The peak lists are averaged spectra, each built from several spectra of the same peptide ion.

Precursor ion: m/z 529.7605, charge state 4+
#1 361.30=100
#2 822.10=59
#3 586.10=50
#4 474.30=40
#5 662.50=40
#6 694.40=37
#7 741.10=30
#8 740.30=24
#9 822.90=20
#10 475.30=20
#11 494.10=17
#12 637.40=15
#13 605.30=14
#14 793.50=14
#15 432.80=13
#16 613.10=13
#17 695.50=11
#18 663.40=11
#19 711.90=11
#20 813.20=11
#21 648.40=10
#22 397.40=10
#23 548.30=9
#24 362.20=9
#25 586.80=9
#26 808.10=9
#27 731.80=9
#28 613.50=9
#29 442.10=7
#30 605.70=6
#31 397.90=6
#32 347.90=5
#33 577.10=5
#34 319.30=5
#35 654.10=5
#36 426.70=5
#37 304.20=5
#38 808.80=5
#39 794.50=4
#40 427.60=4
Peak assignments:
361.30,y3
822.10,b15++
474.30,y4
662.50,b12++
694.40,y6
740.30,b14++
637.40,y5
793.50,y7
613.10,b11++
695.50,y6 iso1
711.90,b13++
397.40,y7++
362.20,y3 iso1
347.90,y6++
319.30,y5++
304.20,y2
794.50,y7 iso1
Putative peptide: IEALDKYACNCVVGYIGER - 90%
PTMs: none
Elemental formula: C92H146N24O29S2
Theoretical neutral mass: 2115.0129 Da
Bond coverage: 7 of 18
Species: Homo sapiens
Residues whose order the peaks leave open: I1-C11, E18-R19

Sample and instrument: The sample was sourced from Homo sapiens. MS2 fragmentation method: CID. Expect fragment mass errors of up to 0.5 m/z.